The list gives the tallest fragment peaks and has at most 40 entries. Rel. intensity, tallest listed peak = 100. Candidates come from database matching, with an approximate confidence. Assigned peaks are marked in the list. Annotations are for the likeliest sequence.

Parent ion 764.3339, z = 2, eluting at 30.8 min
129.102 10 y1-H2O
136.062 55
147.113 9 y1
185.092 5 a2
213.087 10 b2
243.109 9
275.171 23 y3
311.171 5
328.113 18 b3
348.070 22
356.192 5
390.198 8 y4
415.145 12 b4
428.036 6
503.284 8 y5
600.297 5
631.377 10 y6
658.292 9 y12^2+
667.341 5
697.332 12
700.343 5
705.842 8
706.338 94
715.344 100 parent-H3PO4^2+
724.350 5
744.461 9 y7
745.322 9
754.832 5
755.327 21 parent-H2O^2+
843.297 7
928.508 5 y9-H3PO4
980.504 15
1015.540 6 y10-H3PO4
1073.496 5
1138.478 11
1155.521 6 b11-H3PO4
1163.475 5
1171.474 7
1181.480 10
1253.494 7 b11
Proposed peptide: PDDSSS[Phospho]DIKLDGAK
Chance of being right: 70%
Runners-up: PDDSS[Phospho]SDIKLDGAK, 25%
The peaks do not settle the modification site.
Protein match: Outer membrane protein OprG (oprG, Q9HWW1)
Species: Pseudomonas aeruginosa
Precursor neutral mass: 1526.653 Da

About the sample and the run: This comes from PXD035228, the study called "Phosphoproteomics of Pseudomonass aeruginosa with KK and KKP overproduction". The sample analysed here came from Pseudomonas aeruginosa PAO1. The sample: strain: PAO1; genotype: overexpression of pfkA-pfkB-pfpC (KKP) from pHERD20T; treatment: L-arabinose induction; medium: LB with ampicillin. Digested with trypsin. The instrument was Q Exactive HF, and the fragmentation method was HCD.